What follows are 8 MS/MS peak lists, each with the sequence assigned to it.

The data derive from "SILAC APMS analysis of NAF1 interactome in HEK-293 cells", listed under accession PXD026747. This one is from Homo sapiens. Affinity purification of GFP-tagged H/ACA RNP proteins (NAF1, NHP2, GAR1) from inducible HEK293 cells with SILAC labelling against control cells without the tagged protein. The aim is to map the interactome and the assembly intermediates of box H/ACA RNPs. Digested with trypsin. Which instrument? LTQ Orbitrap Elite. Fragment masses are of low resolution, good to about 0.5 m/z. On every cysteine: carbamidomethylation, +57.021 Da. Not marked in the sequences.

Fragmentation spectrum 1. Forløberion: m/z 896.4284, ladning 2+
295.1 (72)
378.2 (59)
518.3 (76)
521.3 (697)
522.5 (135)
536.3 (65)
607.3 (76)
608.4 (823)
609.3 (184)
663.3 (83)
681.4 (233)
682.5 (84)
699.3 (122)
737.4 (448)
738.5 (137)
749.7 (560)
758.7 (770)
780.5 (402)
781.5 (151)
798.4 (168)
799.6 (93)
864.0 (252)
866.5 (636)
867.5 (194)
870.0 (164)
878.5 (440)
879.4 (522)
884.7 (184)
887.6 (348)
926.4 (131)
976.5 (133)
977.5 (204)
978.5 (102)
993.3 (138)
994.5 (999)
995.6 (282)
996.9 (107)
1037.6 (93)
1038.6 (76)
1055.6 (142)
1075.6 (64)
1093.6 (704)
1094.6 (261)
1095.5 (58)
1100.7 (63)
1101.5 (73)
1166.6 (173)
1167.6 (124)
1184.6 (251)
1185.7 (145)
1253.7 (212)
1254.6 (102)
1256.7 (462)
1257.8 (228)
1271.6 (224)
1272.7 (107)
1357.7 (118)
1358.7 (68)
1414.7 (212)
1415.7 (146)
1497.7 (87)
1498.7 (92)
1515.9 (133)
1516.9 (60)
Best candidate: YLTGTYVQEESPEGGR[Label:13C(6)]
ID confidence: very high, 99%
Calculated monoisotopic mass: 1790.8418 Da
Labelled peaks: y3 295.1, b3 378.2, b5-H2O 518.3, y5 521.3, y5 iso1 522.5, b5 536.3, y6 608.4, y6 iso1 609.3, b6-H2O 681.4, b6-H2O iso1 682.5, b6 699.3, y7 737.4, y7 iso1 738.5, y14++ 758.7, b7-H2O 780.5, b7-H2O iso1 781.5, b7 798.4, b7 iso1 799.6, y8 866.5, y8 iso1 867.5, parent-H2O++ 887.6, b8 926.4, y9-H2O 976.5, y9-NH3 977.5, y9-NH3 iso1 978.5, y9 994.5, y9 iso1 995.6, b9-H2O 1037.6, b9 1055.6, y10-H2O 1075.6, y10 1093.6, y10 iso1 1094.6, b10-H2O 1166.6, b10 1184.6, b10 iso1 1185.7, b11-H2O 1253.7, y11 1256.7, y11 iso1 1257.8, b11 1271.6, b11 iso1 1272.7, y12 1357.7, y12 iso1 1358.7, y13 1414.7, y13 iso1 1415.7, b13 1497.7, y14-NH3 1498.7, y14 1515.9, y14 iso1 1516.9

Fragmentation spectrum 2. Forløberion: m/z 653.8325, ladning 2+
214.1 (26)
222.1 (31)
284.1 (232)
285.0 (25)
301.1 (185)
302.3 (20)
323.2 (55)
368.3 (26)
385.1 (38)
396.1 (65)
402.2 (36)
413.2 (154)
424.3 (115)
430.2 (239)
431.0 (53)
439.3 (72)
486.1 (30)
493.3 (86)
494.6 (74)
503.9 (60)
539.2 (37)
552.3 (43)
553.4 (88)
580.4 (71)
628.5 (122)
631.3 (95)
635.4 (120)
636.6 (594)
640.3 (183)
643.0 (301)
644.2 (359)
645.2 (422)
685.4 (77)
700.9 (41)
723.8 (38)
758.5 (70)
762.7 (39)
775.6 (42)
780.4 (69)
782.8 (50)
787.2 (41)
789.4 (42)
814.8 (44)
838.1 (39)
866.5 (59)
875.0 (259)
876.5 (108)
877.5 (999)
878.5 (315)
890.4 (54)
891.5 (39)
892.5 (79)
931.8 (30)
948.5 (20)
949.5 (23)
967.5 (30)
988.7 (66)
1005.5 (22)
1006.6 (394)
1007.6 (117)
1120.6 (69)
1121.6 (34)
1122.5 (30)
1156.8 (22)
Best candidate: WNEPLNETTAK[Label:2H(4)]
ID confidence: very high, 99%
Calculated monoisotopic mass: 1305.6503 Da
Protein match: Zinc finger MYM-type protein 1 (ZMYM1, Q5SVZ6)
Labelled peaks: y2 222.1, b2-NH3 284.1, b2 301.1, y3 323.2, a3 402.2, b3-NH3 413.2, y4 424.3, b3 430.2, b3 iso1 431.0, y8++ 439.3, y9++ 503.9, y5 553.4, b5 640.3, parent-H2O++ 645.2, y7 780.4, y8 877.5, y8 iso1 878.5, b8-NH3 967.5, y9 1006.6, y9 iso1 1007.6, y10 1120.6, y10 iso1 1121.6

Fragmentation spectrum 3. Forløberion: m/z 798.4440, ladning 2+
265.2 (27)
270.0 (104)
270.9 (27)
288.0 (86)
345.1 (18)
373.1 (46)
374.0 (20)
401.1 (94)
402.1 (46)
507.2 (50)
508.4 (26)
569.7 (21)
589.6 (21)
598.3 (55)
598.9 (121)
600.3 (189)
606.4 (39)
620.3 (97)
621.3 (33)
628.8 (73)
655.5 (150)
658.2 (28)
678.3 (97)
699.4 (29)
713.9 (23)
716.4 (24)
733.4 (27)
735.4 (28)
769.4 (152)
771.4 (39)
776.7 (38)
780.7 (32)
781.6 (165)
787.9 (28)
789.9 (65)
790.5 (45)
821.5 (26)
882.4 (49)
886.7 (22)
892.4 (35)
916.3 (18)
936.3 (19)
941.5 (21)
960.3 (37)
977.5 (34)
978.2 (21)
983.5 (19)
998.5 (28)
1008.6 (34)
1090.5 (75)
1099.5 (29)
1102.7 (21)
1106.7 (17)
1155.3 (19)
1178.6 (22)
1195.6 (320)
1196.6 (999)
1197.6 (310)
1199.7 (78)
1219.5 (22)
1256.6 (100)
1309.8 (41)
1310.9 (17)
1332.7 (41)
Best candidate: SSLLPTDYLVEINK[Label:2H(4)]
ID confidence: very high, 99%
Calculated monoisotopic mass: 1594.8756 Da
Protein match: Utrophin (UTRN, P46939)
Labelled peaks: y2 265.2, b3-H2O 270.0, b3 288.0, a4 373.1, b4 401.1, y4 507.2, y10++ 598.3, y5 606.4, y7 882.4, y10-NH3 1178.6, y10 1195.6

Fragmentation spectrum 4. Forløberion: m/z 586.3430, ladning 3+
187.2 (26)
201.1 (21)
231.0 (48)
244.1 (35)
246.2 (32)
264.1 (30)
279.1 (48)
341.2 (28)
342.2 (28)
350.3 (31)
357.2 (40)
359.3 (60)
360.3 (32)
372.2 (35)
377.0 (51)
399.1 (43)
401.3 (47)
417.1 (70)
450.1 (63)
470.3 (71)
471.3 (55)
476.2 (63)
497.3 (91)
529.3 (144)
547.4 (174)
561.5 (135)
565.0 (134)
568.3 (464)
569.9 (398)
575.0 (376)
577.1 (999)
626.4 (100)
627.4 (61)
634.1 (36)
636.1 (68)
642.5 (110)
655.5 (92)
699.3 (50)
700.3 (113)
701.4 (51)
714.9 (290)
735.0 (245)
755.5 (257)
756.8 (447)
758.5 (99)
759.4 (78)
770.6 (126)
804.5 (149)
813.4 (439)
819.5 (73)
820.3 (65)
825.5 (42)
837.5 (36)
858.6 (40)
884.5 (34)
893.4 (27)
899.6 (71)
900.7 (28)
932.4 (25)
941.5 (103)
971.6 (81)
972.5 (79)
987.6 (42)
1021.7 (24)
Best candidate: K[Label:2H(4)]LIQDQQEQIQHLK[Label:2H(4)]
ID confidence: very high, 99%
Calculated monoisotopic mass: 1756.0083 Da
Protein match: DNA repair protein RAD50 (RAD50, Q92878)
Labelled peaks: y2 264.1, b3 359.3, y3 401.3, b4-NH3 470.3, y4 529.3, y10++ 636.1, y5 642.5, y11++ 700.3, y12++ 756.8, y6 770.6, y13++ 813.4, b7 858.6, y7 899.6, y7 iso1 900.7, b8 987.6

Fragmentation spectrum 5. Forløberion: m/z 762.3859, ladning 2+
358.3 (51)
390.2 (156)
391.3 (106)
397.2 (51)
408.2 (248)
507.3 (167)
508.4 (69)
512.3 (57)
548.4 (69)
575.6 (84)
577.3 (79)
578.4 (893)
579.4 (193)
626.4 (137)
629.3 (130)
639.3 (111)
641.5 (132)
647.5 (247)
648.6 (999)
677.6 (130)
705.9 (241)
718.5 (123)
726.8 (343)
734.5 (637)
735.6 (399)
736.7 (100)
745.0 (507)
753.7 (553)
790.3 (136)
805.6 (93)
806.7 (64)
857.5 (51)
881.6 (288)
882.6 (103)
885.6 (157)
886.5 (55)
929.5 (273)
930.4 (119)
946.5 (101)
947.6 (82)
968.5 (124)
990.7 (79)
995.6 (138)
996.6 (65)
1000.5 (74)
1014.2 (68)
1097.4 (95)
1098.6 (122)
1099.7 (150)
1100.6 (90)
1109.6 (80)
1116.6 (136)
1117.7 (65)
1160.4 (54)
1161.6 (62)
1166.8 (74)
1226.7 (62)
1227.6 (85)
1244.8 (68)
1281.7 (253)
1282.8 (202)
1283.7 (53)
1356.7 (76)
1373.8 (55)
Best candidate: IEDGNNFGVAVQEK[Label:2H(4)]
ID confidence: very high, 99%
Calculated monoisotopic mass: 1522.7565 Da
Protein match: Proteasome activator complex subunit 1 (PSME1, Q06323)
Labelled peaks: b3 358.3, y3-H2O 390.2, b4-H2O 397.2, y3 408.2, y4 507.3, y4 iso1 508.4, b5-NH3 512.3, y5 578.4, y5 iso1 579.4, b6-NH3 626.4, y12++ 641.5, y6 677.6, y13++ 705.9, y7 734.5, parent-H2O++ 753.7, b7 790.3, y8 881.6, y8 iso1 882.6, b9-NH3 929.5, b9-NH3 iso1 930.4, b9 946.5, y9 995.6, y9 iso1 996.6, b10-NH3 1000.5, b11-H2O 1098.6, y10 1109.6, b11 1116.6, b11 iso1 1117.7, b12-H2O 1226.7, b12-NH3 1227.6, b12 1244.8, y12 1281.7, y12 iso1 1282.8, b13-NH3 1356.7, b13 1373.8

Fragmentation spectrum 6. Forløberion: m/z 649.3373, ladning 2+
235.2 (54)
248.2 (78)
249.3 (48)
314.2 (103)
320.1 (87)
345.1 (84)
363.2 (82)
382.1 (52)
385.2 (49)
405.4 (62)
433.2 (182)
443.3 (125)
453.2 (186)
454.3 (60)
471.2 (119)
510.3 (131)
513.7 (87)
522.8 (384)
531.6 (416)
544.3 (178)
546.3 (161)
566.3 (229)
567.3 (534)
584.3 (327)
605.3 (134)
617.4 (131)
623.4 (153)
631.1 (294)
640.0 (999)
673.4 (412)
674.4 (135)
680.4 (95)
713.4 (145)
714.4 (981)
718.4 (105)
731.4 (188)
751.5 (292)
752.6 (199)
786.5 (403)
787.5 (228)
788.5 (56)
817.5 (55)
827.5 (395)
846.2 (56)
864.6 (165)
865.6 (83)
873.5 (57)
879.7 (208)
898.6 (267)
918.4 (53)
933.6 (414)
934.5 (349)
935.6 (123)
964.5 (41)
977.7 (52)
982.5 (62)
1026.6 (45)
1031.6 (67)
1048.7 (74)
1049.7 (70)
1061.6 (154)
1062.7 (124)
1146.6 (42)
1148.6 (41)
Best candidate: EAAQAIFPSMAR[Label:13C(6)]
ID confidence: high, 90%
Calculated monoisotopic mass: 1296.6592 Da
Protein match: Vang-like protein 1 (VANGL1, Q8TAA9)
Labelled peaks: y2-NH3 235.2, b4-H2O 382.1, y7-H2O++ 405.4, a5 443.3, b5-H2O or y4-NH3 453.2, b5 471.2, b6-H2O 566.3, y5 567.3, b6 584.3, parent-H2O++ 640.0, b7-H2O 713.4, y6 714.4, b7 731.4, y7 827.5, y8 898.6, y9 1026.6

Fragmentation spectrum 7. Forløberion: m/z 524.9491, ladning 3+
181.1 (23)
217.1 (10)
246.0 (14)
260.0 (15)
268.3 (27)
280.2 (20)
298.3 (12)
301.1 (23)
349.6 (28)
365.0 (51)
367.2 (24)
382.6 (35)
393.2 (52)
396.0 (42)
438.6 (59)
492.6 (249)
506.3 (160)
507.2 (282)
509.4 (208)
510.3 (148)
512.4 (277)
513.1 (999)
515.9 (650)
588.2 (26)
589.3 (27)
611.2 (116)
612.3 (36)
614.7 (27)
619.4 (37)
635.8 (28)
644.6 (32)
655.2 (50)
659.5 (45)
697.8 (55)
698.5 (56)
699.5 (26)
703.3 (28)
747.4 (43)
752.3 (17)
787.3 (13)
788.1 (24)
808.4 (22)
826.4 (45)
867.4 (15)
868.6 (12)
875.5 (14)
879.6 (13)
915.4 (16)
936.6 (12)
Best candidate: K[Label:2H(4)]GSQITQQSTNQSR[Label:13C(6)]
ID confidence: very high, 99%
Calculated monoisotopic mass: 1571.8261 Da
Protein match: Cyclin-dependent kinase 9 (CDK9, P50750)
Labelled peaks: y1 181.1, y2 268.3, b11++ 589.3, y5 611.2, y5 iso1 612.3, b6 619.4, y6 698.5, y6 iso1 699.5, b7 747.4, y7-H2O 808.4, y7 826.4, b8 875.5

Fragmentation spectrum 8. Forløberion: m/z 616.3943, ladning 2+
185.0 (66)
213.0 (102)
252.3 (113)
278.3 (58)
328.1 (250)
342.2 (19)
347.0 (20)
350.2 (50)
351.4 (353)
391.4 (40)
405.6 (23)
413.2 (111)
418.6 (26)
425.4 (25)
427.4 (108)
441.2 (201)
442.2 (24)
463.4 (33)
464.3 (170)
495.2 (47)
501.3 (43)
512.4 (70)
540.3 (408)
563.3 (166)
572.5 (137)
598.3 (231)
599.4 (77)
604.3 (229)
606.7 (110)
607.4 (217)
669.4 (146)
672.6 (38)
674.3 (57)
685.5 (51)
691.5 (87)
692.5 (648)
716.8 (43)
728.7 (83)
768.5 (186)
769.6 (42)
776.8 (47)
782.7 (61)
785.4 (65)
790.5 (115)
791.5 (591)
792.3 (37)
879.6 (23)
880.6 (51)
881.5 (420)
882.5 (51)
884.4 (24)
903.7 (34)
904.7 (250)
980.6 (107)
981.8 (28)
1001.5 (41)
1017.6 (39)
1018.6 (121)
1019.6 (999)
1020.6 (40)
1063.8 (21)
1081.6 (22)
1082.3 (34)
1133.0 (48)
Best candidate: VLDLVEVLVTK[Label:2H(4)]
ID confidence: very high, 99%
Calculated monoisotopic mass: 1230.7737 Da
Protein match: Myb-binding protein 1A (MYBBP1A, Q9BQG0)
Labelled peaks: b2 213.0, y2 252.3, b3 328.1, y3 351.4, a4 413.2, b4 441.2, b4 iso1 442.2, y4 464.3, a5 512.4, b5 540.3, y5 563.3, parent-H2O++ 607.4, b6 669.4, y6 692.5, b7 768.5, b7 iso1 769.6, y7 791.5, y7 iso1 792.3, b8 881.5, b8 iso1 882.5, y8 904.7, b9 980.6, b9 iso1 981.8, y9 1019.6, y9 iso1 1020.6, b10-H2O 1063.8, b10 1081.6